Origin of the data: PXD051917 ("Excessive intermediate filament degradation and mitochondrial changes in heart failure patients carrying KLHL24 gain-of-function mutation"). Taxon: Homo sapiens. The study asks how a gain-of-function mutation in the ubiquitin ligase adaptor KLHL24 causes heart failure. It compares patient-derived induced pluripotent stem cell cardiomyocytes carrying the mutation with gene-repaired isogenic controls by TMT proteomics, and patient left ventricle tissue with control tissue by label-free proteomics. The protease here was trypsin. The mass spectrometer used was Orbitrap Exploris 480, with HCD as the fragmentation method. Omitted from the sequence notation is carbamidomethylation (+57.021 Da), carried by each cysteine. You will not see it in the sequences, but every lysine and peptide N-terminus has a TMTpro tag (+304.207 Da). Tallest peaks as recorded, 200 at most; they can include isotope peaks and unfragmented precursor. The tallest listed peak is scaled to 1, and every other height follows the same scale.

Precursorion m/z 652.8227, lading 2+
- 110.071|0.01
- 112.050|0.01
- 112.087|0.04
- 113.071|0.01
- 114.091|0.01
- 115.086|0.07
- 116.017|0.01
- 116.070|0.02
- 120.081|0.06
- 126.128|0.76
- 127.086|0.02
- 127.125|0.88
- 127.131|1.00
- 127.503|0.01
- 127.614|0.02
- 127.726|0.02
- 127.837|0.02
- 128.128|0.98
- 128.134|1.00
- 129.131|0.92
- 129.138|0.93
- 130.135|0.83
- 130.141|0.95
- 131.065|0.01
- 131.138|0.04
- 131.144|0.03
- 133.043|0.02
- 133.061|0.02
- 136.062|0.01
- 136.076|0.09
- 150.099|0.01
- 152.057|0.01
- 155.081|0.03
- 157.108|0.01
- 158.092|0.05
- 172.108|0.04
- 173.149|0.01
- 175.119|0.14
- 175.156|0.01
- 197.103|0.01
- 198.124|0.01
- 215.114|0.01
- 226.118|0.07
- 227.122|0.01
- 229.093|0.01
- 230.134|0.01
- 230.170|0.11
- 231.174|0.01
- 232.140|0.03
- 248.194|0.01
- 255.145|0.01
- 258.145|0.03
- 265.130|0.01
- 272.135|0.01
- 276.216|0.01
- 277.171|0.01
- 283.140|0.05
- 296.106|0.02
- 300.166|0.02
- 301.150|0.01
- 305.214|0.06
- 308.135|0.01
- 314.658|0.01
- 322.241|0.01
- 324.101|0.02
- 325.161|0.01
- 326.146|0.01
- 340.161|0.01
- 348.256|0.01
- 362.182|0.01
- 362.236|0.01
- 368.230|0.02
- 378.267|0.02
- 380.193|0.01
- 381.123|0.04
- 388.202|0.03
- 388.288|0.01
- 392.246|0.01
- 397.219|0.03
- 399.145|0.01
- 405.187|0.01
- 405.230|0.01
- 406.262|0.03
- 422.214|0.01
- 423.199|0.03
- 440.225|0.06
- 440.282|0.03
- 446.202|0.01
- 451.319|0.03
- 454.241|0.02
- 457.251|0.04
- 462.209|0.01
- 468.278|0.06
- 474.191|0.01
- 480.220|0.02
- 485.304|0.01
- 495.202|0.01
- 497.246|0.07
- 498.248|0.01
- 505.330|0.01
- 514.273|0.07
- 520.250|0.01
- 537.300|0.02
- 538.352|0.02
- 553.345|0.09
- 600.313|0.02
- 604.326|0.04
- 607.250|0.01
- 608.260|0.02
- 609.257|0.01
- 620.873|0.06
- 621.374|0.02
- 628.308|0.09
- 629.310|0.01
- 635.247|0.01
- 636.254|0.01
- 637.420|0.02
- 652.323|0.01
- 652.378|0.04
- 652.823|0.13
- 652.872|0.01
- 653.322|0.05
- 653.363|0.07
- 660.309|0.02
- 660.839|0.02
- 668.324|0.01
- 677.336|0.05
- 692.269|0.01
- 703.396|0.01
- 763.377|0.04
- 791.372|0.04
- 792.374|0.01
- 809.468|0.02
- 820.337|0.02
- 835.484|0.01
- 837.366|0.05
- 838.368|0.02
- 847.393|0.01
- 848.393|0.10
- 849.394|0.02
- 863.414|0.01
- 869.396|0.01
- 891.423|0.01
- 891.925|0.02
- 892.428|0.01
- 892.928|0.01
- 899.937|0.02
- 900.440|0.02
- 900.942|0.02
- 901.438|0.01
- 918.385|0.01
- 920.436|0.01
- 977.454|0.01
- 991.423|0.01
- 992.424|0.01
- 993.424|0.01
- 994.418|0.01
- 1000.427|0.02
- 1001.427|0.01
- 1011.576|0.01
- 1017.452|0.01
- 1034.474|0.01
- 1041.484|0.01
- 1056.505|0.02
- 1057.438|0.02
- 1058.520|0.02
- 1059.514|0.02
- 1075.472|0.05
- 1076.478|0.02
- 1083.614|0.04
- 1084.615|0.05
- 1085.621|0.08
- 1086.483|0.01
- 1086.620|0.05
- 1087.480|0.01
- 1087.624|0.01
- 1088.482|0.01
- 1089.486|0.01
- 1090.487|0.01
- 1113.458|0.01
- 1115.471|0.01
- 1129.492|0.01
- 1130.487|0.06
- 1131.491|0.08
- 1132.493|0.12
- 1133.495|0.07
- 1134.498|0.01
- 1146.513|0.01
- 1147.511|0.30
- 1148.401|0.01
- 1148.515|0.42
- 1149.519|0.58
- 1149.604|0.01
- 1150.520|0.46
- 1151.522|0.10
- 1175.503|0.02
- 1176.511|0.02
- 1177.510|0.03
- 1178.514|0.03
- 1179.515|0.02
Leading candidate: YCYGPQGR (prob. 99%)
PTMs: only the fixed ones; Error: +0.3 ppm; Matched intensity: 67%; Bonds covered: 6 of 7; Source protein: Peptidyl-prolyl cis-trans isomerase FKBP8 (FKBP8, Q14318); Location: 177-184
Assignments:
- 127.131: tag reporter
- 128.134: tag reporter
- 128.128: tag reporter
- 130.141: tag reporter
- 129.138: tag reporter
- 129.131: tag reporter
- 127.125: tag reporter
- 130.135: tag reporter
- 126.128: tag reporter
- 175.119: y1+
- 652.823: prec++
- 848.393: b4+
- 136.076: imm. Y
- 628.308: b2+
- 497.246: y5-NH3+
- 514.273: y5+
- 440.225: y4-NH3+
- 305.214: intact tag
- 468.278: b1+
- 283.140: internal GPQ
- 158.092: y1-NH3+
- 837.366: y7+
- 677.336: y6+
- 653.322: prec++ isotope
- 457.251: y4+
- 112.087: imm. R-NH3
- 791.372: b3+
- 763.377: a3+
- 131.138: tag reporter
- 381.123: internal CYG
- 440.282: a1+
- 232.140: y2+
- 131.144: tag reporter
- 849.394: b4+ isotope
- 820.337: y7-NH3+
- 133.043: imm. C(cam)
- 600.313: a2+
- 838.368: y7+ isotope
- 660.309: y6-NH3+
- 215.114: y2-NH3+
- 498.248: y5-NH3+ isotope
- 340.161: internal GPQG
- 792.374: b3+ isotope
- 157.108: y1-H2O+
- 629.310: b2+ isotope
- 446.202: internal YGPQ